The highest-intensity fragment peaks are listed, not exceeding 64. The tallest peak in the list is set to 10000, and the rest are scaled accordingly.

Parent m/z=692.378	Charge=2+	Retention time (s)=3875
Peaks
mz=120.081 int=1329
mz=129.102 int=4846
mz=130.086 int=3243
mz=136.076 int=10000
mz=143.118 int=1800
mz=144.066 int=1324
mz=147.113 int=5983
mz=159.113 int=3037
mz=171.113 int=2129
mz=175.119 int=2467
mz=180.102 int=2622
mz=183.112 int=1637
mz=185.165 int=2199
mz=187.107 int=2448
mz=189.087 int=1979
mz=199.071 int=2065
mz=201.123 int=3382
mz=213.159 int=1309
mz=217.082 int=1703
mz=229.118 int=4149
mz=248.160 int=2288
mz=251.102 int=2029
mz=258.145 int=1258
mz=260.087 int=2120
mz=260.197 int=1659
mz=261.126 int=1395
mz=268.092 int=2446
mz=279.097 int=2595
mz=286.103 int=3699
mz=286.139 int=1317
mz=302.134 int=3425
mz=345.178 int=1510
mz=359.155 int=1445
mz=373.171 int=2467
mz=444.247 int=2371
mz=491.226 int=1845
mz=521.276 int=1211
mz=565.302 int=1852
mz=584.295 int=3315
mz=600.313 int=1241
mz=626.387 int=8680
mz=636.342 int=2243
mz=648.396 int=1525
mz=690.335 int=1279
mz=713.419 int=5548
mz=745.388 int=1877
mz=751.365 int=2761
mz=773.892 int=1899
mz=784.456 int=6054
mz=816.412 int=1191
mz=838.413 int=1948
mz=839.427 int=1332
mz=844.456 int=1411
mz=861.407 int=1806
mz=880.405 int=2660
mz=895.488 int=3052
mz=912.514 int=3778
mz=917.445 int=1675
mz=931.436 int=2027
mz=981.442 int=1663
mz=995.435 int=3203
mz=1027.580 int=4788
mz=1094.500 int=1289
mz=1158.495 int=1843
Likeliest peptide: VSDGLQASPPATLK
Est. probability: 0.99
Modifications: none
Chemical formula: C60H102N16O21
Calculated monoisotopic mass: 1382.7405 Da
Share of listed intensity explained: 35%
Backbone bonds with an ion: 9 of 13
Protein: Chondroitin sulfate proteoglycan 4 (CSPG4, Q6UVK1)
Location: 642-655
Order not fixed by the main ion series: V1-S2, P9-T12
Fragment ions:
m/z 129.10: y1-H2O
m/z 130.09: y1-NH3
m/z 147.11: y1
m/z 159.11: a2
m/z 187.11: b2
m/z 260.09: int(SDG)
m/z 260.20: y2
m/z 286.14: int(DGL)
m/z 302.13: b3
m/z 359.16: b4
m/z 373.17: int(SDGL)
m/z 626.39: y6
m/z 713.42: y7
m/z 784.46: y8
m/z 895.49: y9-NH3
m/z 912.51: y9

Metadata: The sample analysed here came from Homo sapiens. The sample was digested using trypsin. Which fragmentation method? HCD.